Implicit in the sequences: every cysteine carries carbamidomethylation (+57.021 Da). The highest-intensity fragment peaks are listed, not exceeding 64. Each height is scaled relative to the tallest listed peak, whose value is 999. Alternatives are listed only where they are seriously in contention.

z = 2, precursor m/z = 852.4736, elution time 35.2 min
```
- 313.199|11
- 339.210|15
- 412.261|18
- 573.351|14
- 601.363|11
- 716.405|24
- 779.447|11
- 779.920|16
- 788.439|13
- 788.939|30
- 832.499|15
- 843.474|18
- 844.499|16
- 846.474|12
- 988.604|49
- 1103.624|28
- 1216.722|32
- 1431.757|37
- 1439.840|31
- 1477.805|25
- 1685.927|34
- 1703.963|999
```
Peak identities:
- 832.499: y7
- 1103.624: y10
- 788.439: y14++
- 779.920: y14-NH3++
- 843.474: prec-H2O++
Peptide: KVEMLDGVTIVRSEK
Probability correct: 0.60

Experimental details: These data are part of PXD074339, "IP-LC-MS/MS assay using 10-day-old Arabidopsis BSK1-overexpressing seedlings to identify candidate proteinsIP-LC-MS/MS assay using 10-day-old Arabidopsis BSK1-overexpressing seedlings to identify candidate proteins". Sample from Arabidopsis thaliana. Recorded for this sample: material: seedlings; time: 10 days; extract: anti-GFP immunoprecipitation. Digestion protease: trypsin. Instrument and fragmentation method: timsTOF Pro, CID.